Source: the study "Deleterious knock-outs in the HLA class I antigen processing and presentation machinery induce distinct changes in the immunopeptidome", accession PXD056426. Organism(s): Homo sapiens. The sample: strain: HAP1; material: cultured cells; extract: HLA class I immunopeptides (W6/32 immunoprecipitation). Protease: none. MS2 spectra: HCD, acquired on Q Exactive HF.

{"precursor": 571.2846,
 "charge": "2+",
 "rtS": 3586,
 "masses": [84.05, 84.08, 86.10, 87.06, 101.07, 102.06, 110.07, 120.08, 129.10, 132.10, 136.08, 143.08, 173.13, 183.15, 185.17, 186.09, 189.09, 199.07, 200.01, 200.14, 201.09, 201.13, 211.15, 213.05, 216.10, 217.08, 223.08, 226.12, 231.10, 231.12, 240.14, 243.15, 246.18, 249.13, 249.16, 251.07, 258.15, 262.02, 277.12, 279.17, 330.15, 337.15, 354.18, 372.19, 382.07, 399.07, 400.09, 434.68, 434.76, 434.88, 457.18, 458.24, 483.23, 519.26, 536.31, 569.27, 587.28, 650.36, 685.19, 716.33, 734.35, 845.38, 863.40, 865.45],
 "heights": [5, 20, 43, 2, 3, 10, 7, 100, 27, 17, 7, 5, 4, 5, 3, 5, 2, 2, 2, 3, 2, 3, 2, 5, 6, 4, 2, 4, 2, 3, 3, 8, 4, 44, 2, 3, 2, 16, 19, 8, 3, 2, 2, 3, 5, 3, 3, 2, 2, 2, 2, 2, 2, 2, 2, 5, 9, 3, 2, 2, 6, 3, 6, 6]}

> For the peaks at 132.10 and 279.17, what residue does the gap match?
The step is 147.07; phenylalanine (F) has residue mass 147.07 and matches it.

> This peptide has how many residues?
Its length is 9 residues.

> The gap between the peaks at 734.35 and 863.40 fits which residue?
The observed gap, 129.05, agrees with the residue mass of glutamate (E), 129.04.

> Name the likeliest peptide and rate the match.
FESQNKEFL (confidence 99%)

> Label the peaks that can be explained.
84.05 (E-H2O immonium), 84.08 (K-NH3 immonium), 86.10 (L/I immonium), 87.06 (N immonium), 101.07 (Q immonium), 102.06 (E immonium), 120.08 (F immonium), 132.10 (y1), 189.09 (internal ES-CO), 199.07 (internal ES-H2O), 216.10 (internal SQ), 217.08 (internal ES), 240.14 (internal KE-H2O), 243.15 (internal NK), 249.13 (a2), 258.15 (internal KE), 277.12 (b2), 279.17 (y2), 330.15 (internal SQN), 354.18 (internal NKE-H2O), 372.19 (internal NKE), 458.24 (internal SQNK), 519.26 (internal NKEF), 536.31 (y4), 650.36 (y5), 734.35 (b6), 845.38 (b7-H2O), 863.40 (b7), 865.45 (y7)